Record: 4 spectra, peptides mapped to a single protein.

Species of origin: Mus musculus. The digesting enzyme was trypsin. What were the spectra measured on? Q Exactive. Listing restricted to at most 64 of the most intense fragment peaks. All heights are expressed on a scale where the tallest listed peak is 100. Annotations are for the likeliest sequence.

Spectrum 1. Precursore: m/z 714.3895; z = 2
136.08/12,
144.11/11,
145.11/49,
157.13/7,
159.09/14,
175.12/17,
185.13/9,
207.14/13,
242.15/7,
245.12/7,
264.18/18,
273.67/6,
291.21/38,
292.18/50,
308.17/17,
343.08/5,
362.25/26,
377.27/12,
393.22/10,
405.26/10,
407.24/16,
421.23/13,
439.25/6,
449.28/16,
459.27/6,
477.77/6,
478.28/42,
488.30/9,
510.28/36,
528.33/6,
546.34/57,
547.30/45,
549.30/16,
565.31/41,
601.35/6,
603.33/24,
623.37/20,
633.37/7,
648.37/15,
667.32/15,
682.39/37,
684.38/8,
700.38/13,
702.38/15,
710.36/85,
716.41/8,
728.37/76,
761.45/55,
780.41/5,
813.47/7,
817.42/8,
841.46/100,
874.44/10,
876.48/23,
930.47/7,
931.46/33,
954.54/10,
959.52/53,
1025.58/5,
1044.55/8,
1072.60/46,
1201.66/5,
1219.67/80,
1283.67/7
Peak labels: whole tag (145.11) | y1 (175.12) | y2-NH3 (245.12) | a1 (264.18) | b1 (292.18) | a2 (377.27) | b2 (405.26) | b3-CH4SO (488.30) | y5 (549.30) | b4-CH4SO (603.33) | y6 (648.37) | b4 (667.32) | precursor-CH4SO++ (682.39) | b5-CH4SO (716.41) | y7 (761.45) | b5 (780.41) | y8 (876.48) | y9-CH4SO (959.52) | y10-CH4SO (1072.60)
Candidate sequences:
- [+144.1021]-FIM[+15.9949]DLVSSLSR | firm, 99%

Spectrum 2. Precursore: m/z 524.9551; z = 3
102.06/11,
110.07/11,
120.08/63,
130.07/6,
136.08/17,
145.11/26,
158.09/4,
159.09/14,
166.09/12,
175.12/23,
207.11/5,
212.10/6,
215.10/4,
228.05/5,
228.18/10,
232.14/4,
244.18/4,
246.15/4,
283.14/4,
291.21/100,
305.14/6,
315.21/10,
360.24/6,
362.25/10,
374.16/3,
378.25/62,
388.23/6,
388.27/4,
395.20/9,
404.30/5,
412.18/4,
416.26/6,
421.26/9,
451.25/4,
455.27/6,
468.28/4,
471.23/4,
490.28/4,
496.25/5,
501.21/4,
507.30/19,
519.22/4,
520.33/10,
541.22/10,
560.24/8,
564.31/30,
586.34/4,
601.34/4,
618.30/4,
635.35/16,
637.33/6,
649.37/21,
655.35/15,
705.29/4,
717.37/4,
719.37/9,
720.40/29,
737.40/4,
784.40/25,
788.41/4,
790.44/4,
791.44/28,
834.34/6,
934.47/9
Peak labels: Imm-E (102.06) | Imm-F (120.08) | Imm-Y (136.08) | whole tag (145.11) | y1 (291.21) | y2-H2O (360.24) | y2 (378.25) | b2 (421.26) | b3 (520.33) | y4 (564.31) | y5 (635.35) | b4 (649.37) | b5 (720.40) | b6 (791.44)
Candidate sequences:
- [+144.1021]-LYVEAAFAGESK[+144.1021] | firm, 99%

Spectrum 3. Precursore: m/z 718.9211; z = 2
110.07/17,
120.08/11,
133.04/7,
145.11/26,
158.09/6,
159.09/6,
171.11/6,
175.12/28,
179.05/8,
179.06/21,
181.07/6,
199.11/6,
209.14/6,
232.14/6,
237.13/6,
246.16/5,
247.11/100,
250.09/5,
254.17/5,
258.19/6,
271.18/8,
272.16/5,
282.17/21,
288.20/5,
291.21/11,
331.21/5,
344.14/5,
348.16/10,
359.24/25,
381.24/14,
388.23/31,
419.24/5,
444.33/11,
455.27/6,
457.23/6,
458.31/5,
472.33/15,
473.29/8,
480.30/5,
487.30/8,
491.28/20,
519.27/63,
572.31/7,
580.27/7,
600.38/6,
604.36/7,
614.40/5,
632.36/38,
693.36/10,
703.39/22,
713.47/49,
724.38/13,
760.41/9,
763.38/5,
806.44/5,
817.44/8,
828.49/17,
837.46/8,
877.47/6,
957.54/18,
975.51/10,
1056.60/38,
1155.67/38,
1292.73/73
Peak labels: Imm-H (110.07) | whole tag (145.11) | y1-NH3 (158.09) | y1 (175.12) | a1 (254.17) | y2-NH3 (271.18) | b1 (282.17) | y2 (288.20) | int. VED (344.14) | b2 (381.24) | int. VEDL (457.23) | b3 (480.30) | y4 (487.30) | y5 (600.38) | y6 (713.47) | b5 (724.38) | y7 (828.49) | b6 (837.46) | y8 (957.54) | y9 (1056.60) | y10 (1155.67)
Candidate sequences:
- [+144.1021]-HVVEDLIAQIR | firm, 98%

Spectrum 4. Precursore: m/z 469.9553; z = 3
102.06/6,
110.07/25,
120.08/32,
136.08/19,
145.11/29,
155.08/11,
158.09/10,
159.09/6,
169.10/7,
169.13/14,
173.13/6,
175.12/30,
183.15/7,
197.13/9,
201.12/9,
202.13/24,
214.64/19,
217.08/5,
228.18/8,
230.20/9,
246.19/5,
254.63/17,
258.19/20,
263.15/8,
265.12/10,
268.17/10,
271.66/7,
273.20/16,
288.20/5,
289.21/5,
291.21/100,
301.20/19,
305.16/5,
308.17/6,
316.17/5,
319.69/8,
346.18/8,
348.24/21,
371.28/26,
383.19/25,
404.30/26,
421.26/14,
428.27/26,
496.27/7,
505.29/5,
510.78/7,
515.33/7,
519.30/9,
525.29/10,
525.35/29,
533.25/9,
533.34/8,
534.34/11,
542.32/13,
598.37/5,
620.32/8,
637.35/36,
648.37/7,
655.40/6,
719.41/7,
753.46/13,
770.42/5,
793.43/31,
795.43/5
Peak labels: Imm-H (110.07) | whole tag (145.11) | y2++ (214.64) | a1 (230.20) | b1 (258.19) | y3-NH3++ (263.15) | int. LPG (268.17) | y3++ (271.66) | y1-H2O (273.20) | y1 (291.21) | y4-NH3++ (319.69) | b2 (371.28) | int. PGLD (383.19) | y2 (428.27) | int. PGLDL (496.27) | y8-NH3++ (510.78) | y8++ (519.30) | y3-NH3 (525.29) | b4 (525.35) | y3 (542.32) | y4 (655.40) | b6 (753.46) | y5 (770.42)
Candidate sequences:
- [+144.1021]-LLPGLDLNHK[+144.1021] | firm, 99%

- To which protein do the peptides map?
  Neprilysin (Mme, Q61391).

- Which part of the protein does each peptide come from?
  FIMDLVSSLSR (375-385), LYVEAAFAGESK (426-437), HVVEDLIAQIR (438-448), LLPGLDLNHK (674-683).

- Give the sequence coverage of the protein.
  6% of the sequence (44 out of 750 residues).